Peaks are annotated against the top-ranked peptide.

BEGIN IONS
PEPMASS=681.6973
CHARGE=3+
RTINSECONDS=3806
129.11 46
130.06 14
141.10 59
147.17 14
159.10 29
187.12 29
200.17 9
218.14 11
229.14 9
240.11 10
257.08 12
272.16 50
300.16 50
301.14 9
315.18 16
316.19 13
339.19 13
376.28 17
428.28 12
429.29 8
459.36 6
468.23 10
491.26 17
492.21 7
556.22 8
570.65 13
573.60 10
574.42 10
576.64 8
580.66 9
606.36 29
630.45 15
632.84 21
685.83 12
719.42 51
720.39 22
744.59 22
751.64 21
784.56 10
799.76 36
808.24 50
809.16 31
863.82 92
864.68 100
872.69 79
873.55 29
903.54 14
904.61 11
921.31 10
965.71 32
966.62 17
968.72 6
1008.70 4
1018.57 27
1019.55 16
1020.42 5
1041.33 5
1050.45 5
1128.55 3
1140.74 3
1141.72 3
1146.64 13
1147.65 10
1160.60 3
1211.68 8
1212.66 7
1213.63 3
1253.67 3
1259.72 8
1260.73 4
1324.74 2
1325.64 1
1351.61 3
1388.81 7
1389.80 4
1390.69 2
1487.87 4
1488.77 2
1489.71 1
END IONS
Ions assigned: y1-H2O at 129.11; y1 at 147.17; imm W at 159.10; y2-H2O at 200.17; y2 at 218.14; a2 at 272.16; b2 at 300.16; y4 at 376.28; b3 at 428.28; y5 at 491.26; y5 13C at 492.21; b4 at 556.22; y6 at 606.36; y12++ at 630.45; y7 at 719.42; y7 13C at 720.39; y14++ at 744.59; b6 at 784.56; y15++ at 808.24; y16++ at 872.69; y9 at 903.54; y17++ at 965.71; b8-NH3 at 1008.70; y10 at 1018.57; y10 13C at 1019.55; y11-H2O at 1128.55; b9 at 1140.74; y11 at 1146.64; y11 13C at 1147.65; b10 at 1211.68; b10 13C at 1212.66; y12 at 1259.72; y12 13C at 1260.73; b11 at 1324.74; b11 13C at 1325.64; y13 at 1388.81; y13 13C at 1389.80; y14 at 1487.87; y14 13C at 1488.77
Call: LWQQVELKDAILDDSAAK
Match probability: 0.99
Alternatives: none found
Error: +0.8 ppm | Intensity explained: 52% | Observed mass: 2042.070 Da | Stretches of unproven order: S15-A16

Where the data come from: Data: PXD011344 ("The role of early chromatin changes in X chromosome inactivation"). The sample was taken from Mus musculus. Sample conditions: strain: TX1072 female embryonic stem cell line or derived clone; material: embryonic stem cell nuclear extract; extract: anti-FLAG immunoprecipitation, on-bead digest. Digested with trypsin. Acquisition: HCD on Orbitrap Fusion. Low-resolution MS/MS; allow 0.5 m/z on fragment masses.